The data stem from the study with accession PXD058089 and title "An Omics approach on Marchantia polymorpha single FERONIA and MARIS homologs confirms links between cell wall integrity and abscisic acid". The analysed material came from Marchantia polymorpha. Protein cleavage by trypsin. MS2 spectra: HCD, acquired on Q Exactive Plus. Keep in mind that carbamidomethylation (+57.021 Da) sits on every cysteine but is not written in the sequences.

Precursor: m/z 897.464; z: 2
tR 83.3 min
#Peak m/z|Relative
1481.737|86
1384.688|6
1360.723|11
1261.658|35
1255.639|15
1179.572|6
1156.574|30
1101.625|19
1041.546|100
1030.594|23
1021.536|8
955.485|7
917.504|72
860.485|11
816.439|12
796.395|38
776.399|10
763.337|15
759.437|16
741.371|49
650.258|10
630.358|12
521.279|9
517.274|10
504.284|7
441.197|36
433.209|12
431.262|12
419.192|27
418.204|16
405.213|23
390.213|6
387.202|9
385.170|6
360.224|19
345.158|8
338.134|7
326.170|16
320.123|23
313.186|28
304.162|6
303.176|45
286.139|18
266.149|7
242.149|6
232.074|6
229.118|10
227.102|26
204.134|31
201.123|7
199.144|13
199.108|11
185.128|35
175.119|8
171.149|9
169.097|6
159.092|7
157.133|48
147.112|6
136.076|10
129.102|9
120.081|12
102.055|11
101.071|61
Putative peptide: AIQPEVDPQWLVDQR
Confidence: confident
Alternative assignments: none found
Molecular formula: C80H124N22O25 | Monoisotopic mass: 1792.9108 Da | Intensity explained: 58% | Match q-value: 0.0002 | Observed mass: 1792.913 Da | Order not fixed by the main ion series: A1-I2, P8-Q9
Annotation: 101.071: immonium Q, 102.055: immonium E, 157.133: a2, 159.092: immonium W, 175.119: y1, 185.128: b2, 199.108: int. PE-CO, 201.123: int. EV-CO, 227.102: int. PE, 229.118: int. EV, 242.149: int. IQ, 303.176: y2, 313.186: b3, 326.170: int. PEV, 418.204: y3, 441.197: int. PEVD, 517.274: y4, 521.279: y8^2, 630.358: y5, 741.371: y12^2, 796.395: y13-H2O^2, 816.439: y6, 1041.546: y8, 1156.574: y9, 1255.639: y10, 1384.688: y11, 1481.737: y12